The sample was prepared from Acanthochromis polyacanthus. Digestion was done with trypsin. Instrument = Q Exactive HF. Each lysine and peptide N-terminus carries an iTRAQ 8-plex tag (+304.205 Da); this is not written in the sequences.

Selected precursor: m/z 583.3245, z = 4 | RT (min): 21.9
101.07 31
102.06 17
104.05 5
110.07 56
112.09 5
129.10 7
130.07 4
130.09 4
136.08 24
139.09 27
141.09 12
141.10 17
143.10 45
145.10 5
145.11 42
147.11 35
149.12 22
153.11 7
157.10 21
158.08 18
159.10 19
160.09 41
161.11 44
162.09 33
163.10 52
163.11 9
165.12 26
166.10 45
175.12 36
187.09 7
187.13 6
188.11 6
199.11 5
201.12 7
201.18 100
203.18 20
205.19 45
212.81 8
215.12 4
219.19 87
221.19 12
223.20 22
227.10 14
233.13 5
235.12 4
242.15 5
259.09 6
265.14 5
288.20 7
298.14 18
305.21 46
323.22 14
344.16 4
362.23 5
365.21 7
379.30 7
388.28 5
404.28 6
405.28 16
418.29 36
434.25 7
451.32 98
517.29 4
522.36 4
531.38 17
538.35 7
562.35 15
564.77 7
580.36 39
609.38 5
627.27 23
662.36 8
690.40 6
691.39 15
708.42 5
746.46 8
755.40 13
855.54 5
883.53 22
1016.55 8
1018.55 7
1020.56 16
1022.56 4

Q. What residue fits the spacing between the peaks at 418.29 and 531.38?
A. Delta = 113.09; match: leucine or isoleucine (L/I) (residue mass 113.08).

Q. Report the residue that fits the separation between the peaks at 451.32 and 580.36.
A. Here the gap is 129.04, a match for glutamate (E) with its residue mass of 129.04.

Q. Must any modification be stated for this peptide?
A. No, nothing to report.

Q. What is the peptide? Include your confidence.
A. LIQSHPEAVDDIQEK
Conf.: very high

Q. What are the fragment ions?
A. 451.32 is y1 | 580.36 is y2 | 708.42 is y3 | 418.29 is b1 | 531.38 is b2 | 746.46 is b4 | 883.53 is b5 | 562.35 is y2-18 | 690.40 is y3-18 | 691.39 is y3-17 | 855.54 is a5 | 298.14 is internal PEA | 101.07 is immonium Q | 102.06 is immonium E | 110.07 is immonium H | 305.21 is cleaved tag